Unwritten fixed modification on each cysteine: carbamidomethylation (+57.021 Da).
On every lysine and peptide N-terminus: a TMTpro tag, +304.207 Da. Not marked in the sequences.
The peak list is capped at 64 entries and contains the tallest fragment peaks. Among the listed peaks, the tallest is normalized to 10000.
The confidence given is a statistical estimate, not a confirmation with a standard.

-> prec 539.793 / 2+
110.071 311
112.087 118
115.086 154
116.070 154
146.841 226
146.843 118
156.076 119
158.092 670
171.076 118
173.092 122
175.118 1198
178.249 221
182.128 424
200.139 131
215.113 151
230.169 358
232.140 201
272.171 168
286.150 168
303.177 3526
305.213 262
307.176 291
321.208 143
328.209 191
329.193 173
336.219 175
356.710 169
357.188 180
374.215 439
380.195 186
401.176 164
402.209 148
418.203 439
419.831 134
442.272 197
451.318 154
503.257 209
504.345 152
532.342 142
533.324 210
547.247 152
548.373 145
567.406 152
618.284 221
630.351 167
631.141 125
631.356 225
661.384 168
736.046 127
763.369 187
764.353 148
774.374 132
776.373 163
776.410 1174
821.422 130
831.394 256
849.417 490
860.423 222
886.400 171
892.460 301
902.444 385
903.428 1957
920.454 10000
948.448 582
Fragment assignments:
112.087,imm. R-NH3
158.092,y1-NH3
175.118,y1
215.113,y2-NH3
232.140,y2
286.150,y3-NH3
303.177,y3
305.213,cleaved tag
401.176,y4-NH3
418.203,y4
504.345,a2
532.342,b2
547.247,y5
661.384,b3
776.410,b4
Candidates:
#1 QVEDAGR | 0.95
Formula: C38[13C]7H76N12[15N]2O16; Calculated mass: 1077.5739 Da; Share of listed intensity explained: 28%; Cleavages seen: 5 of 6; Protein match: Fin bud initiation factor homolog (FIBIN, Q8TAL6); Location: 90-96

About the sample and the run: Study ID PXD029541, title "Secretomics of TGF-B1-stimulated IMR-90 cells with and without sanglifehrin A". Species sampled: Homo sapiens. The sample: strain: IMR-90; material: lung fibroblast culture supernatant (secretome); method: TMT multiplexed, Orbitrap Fusion Lumos; extract: tryptic peptides. The digestion used trypsin.